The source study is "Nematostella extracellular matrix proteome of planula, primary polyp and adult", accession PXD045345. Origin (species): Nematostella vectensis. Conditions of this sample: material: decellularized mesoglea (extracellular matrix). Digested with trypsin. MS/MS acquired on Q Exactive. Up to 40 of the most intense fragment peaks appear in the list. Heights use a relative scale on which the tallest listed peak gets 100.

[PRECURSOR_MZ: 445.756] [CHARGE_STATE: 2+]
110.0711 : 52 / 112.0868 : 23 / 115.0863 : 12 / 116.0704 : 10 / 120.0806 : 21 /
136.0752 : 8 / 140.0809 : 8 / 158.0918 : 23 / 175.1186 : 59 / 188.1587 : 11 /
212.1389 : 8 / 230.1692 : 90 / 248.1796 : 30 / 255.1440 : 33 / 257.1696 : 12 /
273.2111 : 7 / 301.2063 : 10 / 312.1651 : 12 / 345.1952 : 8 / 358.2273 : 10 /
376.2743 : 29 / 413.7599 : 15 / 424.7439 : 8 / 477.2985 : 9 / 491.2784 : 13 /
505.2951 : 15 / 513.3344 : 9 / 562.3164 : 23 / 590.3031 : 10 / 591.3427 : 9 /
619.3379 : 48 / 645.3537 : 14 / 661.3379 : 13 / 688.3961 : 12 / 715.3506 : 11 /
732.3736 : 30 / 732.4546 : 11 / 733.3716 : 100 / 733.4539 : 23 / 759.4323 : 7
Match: [+229.1629]-AGFGGPR
ID confidence: 99%
Not ruled out: n/a
Modifications: a TMT 6/10/11-plex tag on the N-terminus
Calculated mass: 889.4973 Da
Share of listed intensity explained: 47%
Backbone bonds with an ion: 6 of 6
Observed mass: 889.497 Da
Fragment annotation: 112.0868 = immonium R-17 | 120.0806 = immonium F | 158.0918 = y1-17 | 175.1186 = y1 | 230.1692 = whole tag | 255.1440 = y2-17 | 273.2111 = a1 | 301.2063 = b1 | 312.1651 = y3-17 | 358.2273 = b2 | 477.2985 = a3 | 505.2951 = b3 | 562.3164 = b4 | 590.3031 = y6 | 591.3427 = a5 | 619.3379 = b5